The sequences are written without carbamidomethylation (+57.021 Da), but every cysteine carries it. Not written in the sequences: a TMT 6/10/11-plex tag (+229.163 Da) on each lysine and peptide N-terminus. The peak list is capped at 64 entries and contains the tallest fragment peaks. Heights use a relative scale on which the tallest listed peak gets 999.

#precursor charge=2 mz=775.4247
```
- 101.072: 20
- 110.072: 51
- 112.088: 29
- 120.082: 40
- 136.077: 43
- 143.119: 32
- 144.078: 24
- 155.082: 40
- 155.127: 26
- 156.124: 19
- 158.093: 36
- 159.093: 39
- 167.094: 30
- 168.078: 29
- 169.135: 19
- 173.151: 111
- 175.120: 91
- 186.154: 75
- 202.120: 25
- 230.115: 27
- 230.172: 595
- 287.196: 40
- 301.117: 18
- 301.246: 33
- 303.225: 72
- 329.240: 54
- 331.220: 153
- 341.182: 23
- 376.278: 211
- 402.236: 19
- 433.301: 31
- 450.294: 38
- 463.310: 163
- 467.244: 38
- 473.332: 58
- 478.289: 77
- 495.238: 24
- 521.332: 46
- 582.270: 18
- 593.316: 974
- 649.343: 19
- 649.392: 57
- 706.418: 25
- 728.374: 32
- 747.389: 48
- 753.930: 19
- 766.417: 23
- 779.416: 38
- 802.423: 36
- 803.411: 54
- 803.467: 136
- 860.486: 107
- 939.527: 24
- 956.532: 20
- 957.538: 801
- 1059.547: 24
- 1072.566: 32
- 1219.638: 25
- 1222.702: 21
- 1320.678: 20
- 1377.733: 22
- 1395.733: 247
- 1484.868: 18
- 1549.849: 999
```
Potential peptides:
1. TFDPGPGWSK (confidence 99%)
Molecular formula: C67[13C]8H110N14[15N]2O19; Monoisotopic mass: 1548.8342 Da; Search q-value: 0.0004; Organism: Cupriavidus necator; Neutral mass: 1548.835 Da
What each peak is: [(120.082, "immonium F"), (155.082, "int. PG"), (159.093, "immonium W"), (230.172, "cleaved tag"), (303.225, "a(1)"), (331.220, "b(1)"), (376.278, "y(1)"), (402.236, "y(5)++"), (450.294, "a(2)"), (463.310, "y(2)"), (478.289, "b(2)"), (495.238, "int. PGPGW"), (582.270, "int. PGPGWS"), (593.316, "b(3)"), (649.392, "y(3)"), (706.418, "y(4)"), (747.389, "b(5)"), (766.417, "parent-H2O++"), (803.467, "y(5)"), (860.486, "y(6)"), (939.527, "y(7)-H2O"), (957.538, "y(7)"), (1072.566, "y(8)"), (1219.638, "y(9)"), (1549.849, "parent")]

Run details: Species: Cupriavidus necator H16. Peptides were produced with trypsin as the protease. Instrument of acquisition: Q Exactive. These are deconvoluted peaks, so an ion of higher charge, the precursor included, can appear at its 1+ m/z.